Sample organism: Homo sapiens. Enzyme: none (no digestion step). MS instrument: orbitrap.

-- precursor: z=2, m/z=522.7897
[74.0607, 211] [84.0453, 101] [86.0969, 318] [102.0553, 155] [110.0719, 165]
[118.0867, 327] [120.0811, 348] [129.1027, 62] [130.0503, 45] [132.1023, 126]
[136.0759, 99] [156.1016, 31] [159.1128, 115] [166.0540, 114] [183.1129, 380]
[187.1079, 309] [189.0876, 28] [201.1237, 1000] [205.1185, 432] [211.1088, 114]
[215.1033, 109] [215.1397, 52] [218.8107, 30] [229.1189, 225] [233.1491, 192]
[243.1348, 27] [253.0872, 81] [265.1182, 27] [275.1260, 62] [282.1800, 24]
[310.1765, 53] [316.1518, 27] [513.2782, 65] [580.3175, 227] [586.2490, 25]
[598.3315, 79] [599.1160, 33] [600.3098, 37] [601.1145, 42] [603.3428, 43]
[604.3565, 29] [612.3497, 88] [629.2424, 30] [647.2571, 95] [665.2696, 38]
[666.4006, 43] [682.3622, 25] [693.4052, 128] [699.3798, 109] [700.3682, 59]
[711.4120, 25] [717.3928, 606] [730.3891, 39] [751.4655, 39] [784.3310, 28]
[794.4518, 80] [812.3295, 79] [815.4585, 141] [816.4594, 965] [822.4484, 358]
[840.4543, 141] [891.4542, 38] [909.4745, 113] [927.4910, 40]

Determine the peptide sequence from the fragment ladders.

Precursor m/z = 522.7897, charge = 2+, neutral mass = 1043.565 Da.

y ladder as read from the C-terminus, with water plus a proton (19.018) as the base:
y1 118.0867: +99.0689 = V
y2 205.1185: +87.0318 = S
y(n) 603.3428: +398.2243 = a stretch that the mass alone does not identify
y(n) 717.3928: +114.0500 = N
y(n) 816.4594: +99.0666 = V
Delta mass, final y ion to intact peptide (MH+): 228.11 = perhaps D + L/I, or E + V, or M + P (order unknown)

With a proton (1.007) as the starting point, the b ladder from the N-terminus reads:
b2 229.1189: +228.1116 = perhaps D + L/I, or E + V, or M + P (order unknown)
b(n) 598.3315: +369.2126 = a stretch that the mass alone does not identify
b(n) 711.4120: +113.0805 = L/I
b(n) 840.4543: +129.0423 = E
b(n) 927.4910: +87.0367 = S
End of the b ladder to MH+ - H2O: 99.07 = V

Between the cleavages of b 598.3315 and y 603.3428, by the precursor mass: 156.09 = R

So far the sequence reads <228.1116>VNRLESV, with masses in place of the unread parts. I and L are not distinguished.

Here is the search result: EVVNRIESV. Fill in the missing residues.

228.1116 = EV (calculated 228.111)
The peptide's calculated mass is 1043.561 Da.

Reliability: near certain
Fragment annotation: immonium E-H2O = 84.0453, immonium L/I = 86.0969, a1 = 102.0553, y1 = 118.0867, y2-H2O = 187.1079, a2 = 201.1237, y2 = 205.1185, b2-H2O = 211.1088, int IE-CO = 215.1397, b2 = 229.1189, int IE = 243.1348, b3-H2O = 310.1765, y3-H2O = 316.1518, int NRIE = 513.2782, b5-H2O = 580.3175, b5 = 598.3315, y5 = 603.3428, b6-H2O = 693.4052, y6-H2O = 699.3798, y6-NH3 = 700.3682, b6 = 711.4120, y6 = 717.3928, y7 = 816.4594, b7-H2O = 822.4484, b7 = 840.4543, b8-H2O = 909.4745, b8 = 927.4910